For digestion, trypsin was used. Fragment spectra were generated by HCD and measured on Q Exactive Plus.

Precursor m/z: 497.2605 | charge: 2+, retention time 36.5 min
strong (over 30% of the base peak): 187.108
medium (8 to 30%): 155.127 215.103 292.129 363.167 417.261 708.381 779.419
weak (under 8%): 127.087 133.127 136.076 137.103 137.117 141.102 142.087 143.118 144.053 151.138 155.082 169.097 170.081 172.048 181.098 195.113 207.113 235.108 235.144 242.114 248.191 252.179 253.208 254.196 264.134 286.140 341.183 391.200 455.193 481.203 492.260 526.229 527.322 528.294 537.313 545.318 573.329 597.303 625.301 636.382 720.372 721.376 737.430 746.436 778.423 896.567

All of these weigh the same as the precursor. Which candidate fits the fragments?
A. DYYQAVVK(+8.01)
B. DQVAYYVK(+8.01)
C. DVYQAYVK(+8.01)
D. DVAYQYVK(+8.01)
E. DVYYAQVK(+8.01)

D. Matched fragment ions of the b and y series: 2 for A, 3 for B, 5 for C, 8 for D and 4 for E.

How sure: very high
Peak assignments: 187.11 = a2; 779.42 = y6; 215.10 = b2; 363.17 = internal AYQ; 708.38 = y5; 155.13 = y1; 292.13 = internal YQ; 417.26 = y3; 526.23 = internal AYQY; 136.08 = imm Y; 545.32 = y4; 207.11 = internal AY-CO; 254.20 = y2; 528.29 = y4-NH3; 455.19 = internal YQY; 235.11 = internal AY; 286.14 = b3; 137.12 = y1-H2O; 264.13 = internal YQ-CO; 391.20 = internal QYV